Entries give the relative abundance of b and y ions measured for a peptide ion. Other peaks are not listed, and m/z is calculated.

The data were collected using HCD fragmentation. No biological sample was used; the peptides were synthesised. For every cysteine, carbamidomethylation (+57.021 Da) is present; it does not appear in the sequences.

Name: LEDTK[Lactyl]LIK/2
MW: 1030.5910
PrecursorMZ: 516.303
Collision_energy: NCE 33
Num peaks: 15
147.113 33 y1
243.134 25 b2
260.197 22 y2
330.166 1 b5²⁺
337.726 1 y5²⁺
358.161 4 b3
373.281 14 y3
443.250 1 b7²⁺
459.209 1 b4
573.397 11 y4
659.325 12 b5
674.445 23 y5
772.409 1 b6
789.472 100 y6
918.514 69 y7

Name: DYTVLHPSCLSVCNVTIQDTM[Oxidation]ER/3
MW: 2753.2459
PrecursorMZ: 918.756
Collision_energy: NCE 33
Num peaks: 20
175.119 55 y1
279.098 9 b2
304.162 15 y2
380.145 14 b3
398.169 5 y6²⁺
451.197 13 y3
479.214 15 b4
552.245 22 y4
592.298 14 b5
667.272 29 y5
729.357 35 b6
795.330 75 y6
826.409 6 b7
908.414 47 y7
913.441 9 b8
1009.462 100 y8
1108.530 19 y9
1222.573 20 y10
1290.574 8 b22²⁺
1646.730 8 b14

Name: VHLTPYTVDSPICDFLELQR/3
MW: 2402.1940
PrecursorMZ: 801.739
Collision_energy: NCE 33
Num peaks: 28
175.119 40 y1
237.135 28 b2
303.178 17 y2
350.219 21 b3
356.195 10 b6²⁺
406.719 10 b7²⁺
416.262 24 y3
451.266 29 b4
456.253 7 b8²⁺
545.304 34 y4
548.319 4 b5
557.282 3 b10²⁺
645.829 14 y10²⁺
658.388 23 y5
689.345 4 y11²⁺
711.382 23 b6
805.457 34 y6
812.430 19 b7
911.499 14 b8
920.484 47 y7
1026.526 13 b9
1080.514 100 y8
1113.557 22 b10
1193.598 27 y9
1290.651 47 y10
1323.694 7 b12
1377.683 8 y11
1492.710 11 y12

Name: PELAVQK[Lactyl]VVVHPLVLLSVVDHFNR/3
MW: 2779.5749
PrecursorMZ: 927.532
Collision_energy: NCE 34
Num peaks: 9
175.119 65 y1
227.103 100 b2
340.187 73 b3
411.224 36 b4
510.292 23 b5
573.289 84 y4
973.485 44 y8
1086.569 27 y9
1508.858 39 y13

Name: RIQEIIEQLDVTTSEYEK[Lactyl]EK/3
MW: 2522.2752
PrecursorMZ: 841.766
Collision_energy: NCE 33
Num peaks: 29
147.113 16 y1
276.155 8 y2
320.692 4 b5²⁺
377.235 12 b6²⁺
398.251 8 b3
441.756 12 b7²⁺
476.271 34 y3
505.785 7 b8²⁺
527.294 29 b4
562.327 6 b9²⁺
605.314 21 y4
619.841 7 b10²⁺
640.378 66 b5
719.899 12 b12²⁺
753.462 100 b6
768.377 36 y5
882.504 68 b7
897.420 25 y6
984.452 53 y7
1010.563 73 b8
1085.500 48 y8
1123.647 16 b9
1186.547 74 y9
1238.674 79 b10
1285.616 16 y10
1337.742 14 b11
1400.643 26 y11
1438.790 4 b12
1513.727 4 y12

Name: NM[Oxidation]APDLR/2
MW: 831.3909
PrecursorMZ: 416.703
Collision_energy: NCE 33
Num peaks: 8
175.119 60 y1
250.645 13 y4²⁺
262.086 21 b2
288.203 12 y2
333.123 1 b3
403.230 8 y3
500.283 100 y4
571.320 12 y5

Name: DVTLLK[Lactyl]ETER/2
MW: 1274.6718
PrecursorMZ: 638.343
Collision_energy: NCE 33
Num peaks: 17
175.119 18 y1
215.103 30 b2
304.162 5 y2
316.150 38 b3
367.688 2 y5²⁺
405.209 13 y3
424.230 11 y6²⁺
429.234 11 b4
480.772 4 y7²⁺
531.295 2 y8²⁺
534.252 28 y4
542.318 2 b5
734.368 78 y5
742.435 1 b6
847.452 100 y6
960.536 40 y7
1061.584 51 y8